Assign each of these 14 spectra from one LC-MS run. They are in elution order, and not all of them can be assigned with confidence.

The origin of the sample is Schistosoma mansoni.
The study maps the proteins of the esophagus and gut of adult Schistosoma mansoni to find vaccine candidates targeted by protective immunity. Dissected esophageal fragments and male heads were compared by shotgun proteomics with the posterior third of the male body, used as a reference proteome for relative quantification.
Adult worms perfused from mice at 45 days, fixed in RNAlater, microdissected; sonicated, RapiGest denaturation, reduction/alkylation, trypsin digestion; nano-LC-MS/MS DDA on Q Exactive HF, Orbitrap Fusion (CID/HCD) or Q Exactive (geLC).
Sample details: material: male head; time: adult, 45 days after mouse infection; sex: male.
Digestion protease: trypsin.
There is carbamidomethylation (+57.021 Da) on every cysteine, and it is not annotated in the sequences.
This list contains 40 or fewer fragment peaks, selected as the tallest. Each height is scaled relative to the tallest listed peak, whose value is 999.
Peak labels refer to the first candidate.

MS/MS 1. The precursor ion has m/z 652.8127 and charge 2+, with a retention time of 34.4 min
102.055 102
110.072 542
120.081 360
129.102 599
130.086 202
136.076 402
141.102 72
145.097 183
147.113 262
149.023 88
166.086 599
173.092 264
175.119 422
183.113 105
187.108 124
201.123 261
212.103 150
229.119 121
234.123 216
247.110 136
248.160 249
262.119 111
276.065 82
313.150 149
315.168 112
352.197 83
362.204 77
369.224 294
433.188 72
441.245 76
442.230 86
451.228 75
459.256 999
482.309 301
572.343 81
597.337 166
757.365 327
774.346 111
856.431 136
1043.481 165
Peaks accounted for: 102.055 (imm E) | 129.102 (y1-H2O) | 130.086 (y1-NH3) | 147.113 (y1) | 183.113 (b2-CH4SO) | 247.110 (b2) | 248.160 (y2) | 313.150 (internal PNT) | 362.204 (y3) | 441.245 (y4-H2O) | 442.230 (y4-NH3) | 459.256 (y4) | 572.343 (y5)
Candidates:
1) VM[Oxidation]NNEEIPNTK | secure, 99%
Chemical formula: C53H89N15O21S | Precursor error: +2.3 ppm | Precursor neutral mass: 1303.611 Da

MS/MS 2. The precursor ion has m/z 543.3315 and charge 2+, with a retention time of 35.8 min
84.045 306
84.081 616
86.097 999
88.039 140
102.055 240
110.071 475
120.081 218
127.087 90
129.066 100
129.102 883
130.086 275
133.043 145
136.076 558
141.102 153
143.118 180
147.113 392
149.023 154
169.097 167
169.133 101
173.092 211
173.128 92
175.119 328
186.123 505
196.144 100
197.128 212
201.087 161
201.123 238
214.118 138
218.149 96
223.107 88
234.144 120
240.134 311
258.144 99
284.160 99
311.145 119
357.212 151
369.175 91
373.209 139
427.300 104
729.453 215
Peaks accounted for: 84.045 (imm E-H2O) | 84.081 (imm K-NH3) | 86.097 (imm L/I) | 102.055 (a1) | 129.102 (y1-H2O) | 130.086 (y1-NH3) | 147.113 (y1) | 234.144 (y2) | 240.134 (b2-H2O) | 258.144 (b2) | 284.160 (internal PVS) | 357.212 (b3) | 729.453 (y7)
Candidates:
1) EKVPVSIVSK | probable, 90%
Chemical formula: C49H88N12O15 | Precursor error: -0.7 ppm | Precursor neutral mass: 1084.648 Da

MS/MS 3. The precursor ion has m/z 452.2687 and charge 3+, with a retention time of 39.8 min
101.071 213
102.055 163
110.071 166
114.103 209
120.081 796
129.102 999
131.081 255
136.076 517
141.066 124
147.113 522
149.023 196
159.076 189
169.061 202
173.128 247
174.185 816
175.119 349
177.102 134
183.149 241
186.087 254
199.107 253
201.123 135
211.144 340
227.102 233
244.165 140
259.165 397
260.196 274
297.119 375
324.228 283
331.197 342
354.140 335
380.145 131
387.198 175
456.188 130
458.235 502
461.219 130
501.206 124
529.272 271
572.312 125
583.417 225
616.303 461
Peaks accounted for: 102.055 (imm E) | 129.102 (y1-H2O) | 147.113 (y1) | 199.107 (a2) | 227.102 (b2) | 260.196 (y2) | 583.417 (y5)
Candidates:
1) PEASATSKPLLLK | favoured, 65%
2) ASGGIGEPLSLLLK | outside chance, 25%
Precursor neutral mass: 1353.784 Da

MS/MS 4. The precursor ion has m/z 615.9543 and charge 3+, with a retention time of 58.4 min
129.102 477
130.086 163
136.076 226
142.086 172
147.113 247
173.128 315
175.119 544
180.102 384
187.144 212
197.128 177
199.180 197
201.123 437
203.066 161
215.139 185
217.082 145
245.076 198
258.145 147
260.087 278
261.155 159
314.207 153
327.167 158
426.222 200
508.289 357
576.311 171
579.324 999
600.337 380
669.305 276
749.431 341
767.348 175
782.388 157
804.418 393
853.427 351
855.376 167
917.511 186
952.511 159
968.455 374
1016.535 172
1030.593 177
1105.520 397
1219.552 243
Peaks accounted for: 142.086 (b1) | 175.119 (y1) | 426.222 (y3) | 669.305 (y5) | 782.388 (y6) | 853.427 (y7) | 968.455 (y8) | 1105.520 (y9) | 1219.552 (y10)
Candidates:
1) [Acetyl]-VDEQLNHDALNEHNR | secure, 99%
Chemical formula: C75H116N26O29 | Precursor error: +0.5 ppm | Precursor neutral mass: 1844.841 Da

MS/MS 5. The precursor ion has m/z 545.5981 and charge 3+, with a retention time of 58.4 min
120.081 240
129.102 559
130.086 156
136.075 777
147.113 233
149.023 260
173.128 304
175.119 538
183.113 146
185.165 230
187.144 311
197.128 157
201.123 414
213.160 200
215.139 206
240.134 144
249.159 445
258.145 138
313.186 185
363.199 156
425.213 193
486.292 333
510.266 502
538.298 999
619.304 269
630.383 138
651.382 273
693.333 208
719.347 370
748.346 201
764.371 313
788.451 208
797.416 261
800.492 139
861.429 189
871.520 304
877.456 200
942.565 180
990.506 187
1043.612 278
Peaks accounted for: 120.081 (imm F) | 175.119 (y1) | 363.199 (y3) | 510.266 (y4) | 797.416 (y7)
Candidates:
1) EQEHQSVSSIFTSR | probable, 90%
Chemical formula: C68H107N21O26 | Precursor error: +1.7 ppm | Precursor neutral mass: 1633.772 Da

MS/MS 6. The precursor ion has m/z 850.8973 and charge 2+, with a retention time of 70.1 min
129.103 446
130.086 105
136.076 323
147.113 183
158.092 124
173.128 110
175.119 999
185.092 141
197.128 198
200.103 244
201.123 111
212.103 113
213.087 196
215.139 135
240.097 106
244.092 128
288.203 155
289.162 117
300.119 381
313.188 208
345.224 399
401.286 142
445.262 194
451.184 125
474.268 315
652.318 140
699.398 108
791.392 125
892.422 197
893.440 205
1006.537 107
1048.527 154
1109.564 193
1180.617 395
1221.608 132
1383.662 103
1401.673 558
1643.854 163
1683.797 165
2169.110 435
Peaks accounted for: 136.076 (imm Y) | 158.092 (y1-NH3) | 175.119 (y1) | 185.092 (b2) | 300.119 (b3) | 445.262 (y3) | 892.422 (y7-NH3) | 1109.564 (y9) | 1383.662 (y11-H2O) | 1401.673 (y11)
Candidates:
1) SPDYESITFTDNRR | probable, 90%
Chemical formula: C72H109N21O27 | Precursor error: -0.1 ppm | Precursor neutral mass: 1699.780 Da

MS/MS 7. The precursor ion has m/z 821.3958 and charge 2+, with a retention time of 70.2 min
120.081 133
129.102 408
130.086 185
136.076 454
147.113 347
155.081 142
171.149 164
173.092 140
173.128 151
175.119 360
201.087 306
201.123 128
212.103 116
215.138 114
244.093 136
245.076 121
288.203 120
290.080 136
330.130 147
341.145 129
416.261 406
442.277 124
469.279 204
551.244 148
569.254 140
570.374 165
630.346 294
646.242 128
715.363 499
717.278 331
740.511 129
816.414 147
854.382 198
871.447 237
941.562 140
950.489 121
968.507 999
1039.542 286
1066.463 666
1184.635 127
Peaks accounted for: 129.102 (y1-H2O) | 130.086 (y1-NH3) | 147.113 (y1) | 173.092 (a2) | 201.087 (b2) | 330.130 (b3) | 551.244 (internal PGPSPD) | 630.346 (y6) | 871.447 (y9) | 950.489 (y10-H2O) | 968.507 (y10) | 1039.542 (y11)
Candidates:
1) AEECIAPGPSPDALSK | probable, 90%
Chemical formula: C69H112N18O26S | Precursor error: +3.3 ppm | Precursor neutral mass: 1640.777 Da

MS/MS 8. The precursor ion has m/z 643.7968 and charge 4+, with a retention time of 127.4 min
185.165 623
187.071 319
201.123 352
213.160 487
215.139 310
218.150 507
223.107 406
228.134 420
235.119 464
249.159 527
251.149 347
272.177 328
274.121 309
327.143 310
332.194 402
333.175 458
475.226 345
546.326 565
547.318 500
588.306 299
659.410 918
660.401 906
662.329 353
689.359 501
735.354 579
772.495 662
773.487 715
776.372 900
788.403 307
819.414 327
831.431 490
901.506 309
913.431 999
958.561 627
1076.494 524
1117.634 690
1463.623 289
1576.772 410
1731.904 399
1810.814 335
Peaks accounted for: 187.071 (b2) | 662.329 (y5) | 776.372 (y6) | 913.431 (y7) | 1076.494 (y8) | 1463.623 (y12) | 1810.814 (y15)
Candidates:
1) GEMPPHIFSISDNAYHNMLQDR | probable, 90%
Chemical formula: C111H166N32O35S2 | Precursor error: -2.1 ppm | Precursor neutral mass: 2571.158 Da
Likely interfering peptide: VAGTWILTINAK, 2+, precursor 643.88. Ions: 218.150 (y2) | 228.134 (b3) | 332.194 (y3) | 546.326 (y5) | 659.410 (y6) | 772.495 (y7)

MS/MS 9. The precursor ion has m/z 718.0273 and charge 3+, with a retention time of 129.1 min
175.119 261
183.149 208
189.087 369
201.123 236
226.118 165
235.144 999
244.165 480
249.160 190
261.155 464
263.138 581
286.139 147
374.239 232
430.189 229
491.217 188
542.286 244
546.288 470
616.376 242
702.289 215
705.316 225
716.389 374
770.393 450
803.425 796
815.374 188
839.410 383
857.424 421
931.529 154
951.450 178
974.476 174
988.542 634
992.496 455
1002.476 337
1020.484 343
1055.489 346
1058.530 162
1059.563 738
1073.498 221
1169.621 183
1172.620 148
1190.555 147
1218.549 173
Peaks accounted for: 189.087 (a2) | 261.155 (y2) | 286.139 (a3) | 374.239 (y3) | 542.286 (internal PLGHH) | 546.288 (y5) | 716.389 (y7) | 803.425 (y8) | 1055.489 (b10-H2O) | 1073.498 (b10) | 1218.549 (b11-H2O)
Candidates:
1) DTPLGHHLDSYLSGIGDINK | probable, 90%
Chemical formula: C94H146N26O32 | Precursor error: +0.2 ppm | Precursor neutral mass: 2151.060 Da

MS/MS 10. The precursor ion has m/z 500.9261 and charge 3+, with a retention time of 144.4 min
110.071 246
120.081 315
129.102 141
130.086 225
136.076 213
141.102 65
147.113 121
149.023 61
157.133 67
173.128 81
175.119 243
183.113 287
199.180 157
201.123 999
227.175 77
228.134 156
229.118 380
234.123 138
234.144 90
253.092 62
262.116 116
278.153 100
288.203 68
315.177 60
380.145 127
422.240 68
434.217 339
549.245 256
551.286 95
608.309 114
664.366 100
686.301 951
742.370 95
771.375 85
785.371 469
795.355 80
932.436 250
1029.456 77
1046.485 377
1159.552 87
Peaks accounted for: 110.071 (imm H) | 120.081 (imm F) | 175.119 (y1) | 199.180 (internal LL-CO) | 201.123 (a2) | 227.175 (internal LL) | 228.134 (internal LN) | 229.118 (b2) | 234.123 (internal NF-CO) | 253.092 (internal HD) | 262.116 (internal NF) | 434.217 (y3) | 549.245 (y4) | 686.301 (y5) | 785.371 (y6) | 932.436 (y7) | 1029.456 (y8-NH3) | 1046.485 (y8)
Candidates:
1) LDLLNFVHDQMR | secure, 99%
Chemical formula: C66H105N19O19S | Precursor error: +0.7 ppm | Precursor neutral mass: 1499.756 Da

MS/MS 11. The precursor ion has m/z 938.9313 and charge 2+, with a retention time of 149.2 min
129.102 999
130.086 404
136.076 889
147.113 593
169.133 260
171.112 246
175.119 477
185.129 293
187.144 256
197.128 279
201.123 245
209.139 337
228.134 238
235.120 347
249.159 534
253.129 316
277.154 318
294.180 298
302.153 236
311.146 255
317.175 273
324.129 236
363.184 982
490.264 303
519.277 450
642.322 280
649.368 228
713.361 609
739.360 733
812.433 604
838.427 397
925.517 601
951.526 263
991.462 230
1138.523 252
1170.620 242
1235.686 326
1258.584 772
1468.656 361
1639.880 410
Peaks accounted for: 171.112 (b2) | 175.119 (y1) | 302.153 (b3) | 363.184 (y3) | 1258.584 (y12)
Candidates:
1) GIMMWGESVSHALDMGR | probable, 90%
Chemical formula: C79H125N23O24S3 | Precursor error: +2.7 ppm | Precursor neutral mass: 1875.848 Da
Likely interfering peptide: YLLDHAVLLVGYGVSEK, 2+, precursor 938.51. Ions: 147.113 (y1) | 277.154 (b2) | 519.277 (y5) | 642.322 (b5) | 713.361 (b6) | 739.360 (y7) | 812.433 (b7) | 838.427 (y8) | 925.517 (b8)

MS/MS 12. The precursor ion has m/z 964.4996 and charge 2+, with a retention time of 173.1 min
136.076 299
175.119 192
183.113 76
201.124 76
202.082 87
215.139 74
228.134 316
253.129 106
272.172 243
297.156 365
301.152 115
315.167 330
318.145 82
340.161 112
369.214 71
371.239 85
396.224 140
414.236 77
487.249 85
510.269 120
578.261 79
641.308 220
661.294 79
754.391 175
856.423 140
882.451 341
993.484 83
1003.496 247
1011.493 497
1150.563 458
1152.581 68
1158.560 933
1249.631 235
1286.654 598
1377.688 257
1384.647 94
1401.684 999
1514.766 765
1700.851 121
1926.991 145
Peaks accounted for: 136.076 (imm Y) | 175.119 (y1) | 202.082 (internal NS) | 228.134 (b2) | 297.156 (b3-H2O) | 301.152 (internal NSV) | 315.167 (b3) | 396.224 (b4-H2O) | 414.236 (b4) | 510.269 (y4) | 641.308 (y5) | 754.391 (y6) | 882.451 (y7) | 993.484 (y8-H2O) | 1011.493 (y8) | 1158.560 (y9) | 1286.654 (y10) | 1384.647 (y11-NH3) | 1401.684 (y11) | 1514.766 (y12)
Candidates:
1) INSVIDKFEQIMTAYR | secure, 99%
Chemical formula: C86H138N22O26S | Precursor error: -1.4 ppm | Precursor neutral mass: 1926.985 Da

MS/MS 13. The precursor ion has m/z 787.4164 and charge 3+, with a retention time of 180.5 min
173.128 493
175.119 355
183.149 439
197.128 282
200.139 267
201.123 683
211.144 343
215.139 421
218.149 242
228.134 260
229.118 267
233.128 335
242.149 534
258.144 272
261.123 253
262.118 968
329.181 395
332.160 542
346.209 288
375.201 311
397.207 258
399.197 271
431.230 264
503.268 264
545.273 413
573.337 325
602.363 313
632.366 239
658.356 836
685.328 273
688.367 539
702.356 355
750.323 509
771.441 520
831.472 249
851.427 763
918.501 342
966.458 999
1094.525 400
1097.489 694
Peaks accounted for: 183.149 (a2) | 211.144 (b2) | 258.144 (y2-H2O) | 346.209 (a3) | 632.366 (y5) | 658.356 (b6) | 771.441 (b7) | 1094.525 (y9)
Candidates:
1) IPYAVNIPLGEVEDAFKLDEK | probable, 90%
Chemical formula: C109H170N24O34 | Precursor error: -1.6 ppm | Precursor neutral mass: 2359.227 Da
Likely interfering peptide: FNLQAQLTSLQM[Oxidation]DYDNLQAK, 3+, precursor 786.39. Ions: 218.149 (y2) | 262.118 (b2) | 375.201 (b3) | 573.337 (y5) | 688.367 (y6) | 702.356 (b6) | 851.427 (y7) | 966.458 (y8)

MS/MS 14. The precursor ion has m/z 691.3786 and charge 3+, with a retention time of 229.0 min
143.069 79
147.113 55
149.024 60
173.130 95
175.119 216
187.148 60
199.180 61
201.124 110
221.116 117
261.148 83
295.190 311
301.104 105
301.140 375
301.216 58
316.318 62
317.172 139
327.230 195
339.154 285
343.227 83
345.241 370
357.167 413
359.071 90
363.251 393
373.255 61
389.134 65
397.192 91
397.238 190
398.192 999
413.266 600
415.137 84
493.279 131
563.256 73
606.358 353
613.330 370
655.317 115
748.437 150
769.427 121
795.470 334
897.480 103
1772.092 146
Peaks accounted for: 175.119 (y1) | 373.255 (y3) | 493.279 (b4) | 606.358 (b5) | 748.437 (y6) | 769.427 (b6) | 897.480 (b7)
Candidates:
1) HLEIIYQINAEFLDVVR | probable, 90%
Chemical formula: C96H150N24O27 | Precursor error: +1.8 ppm | Precursor neutral mass: 2071.114 Da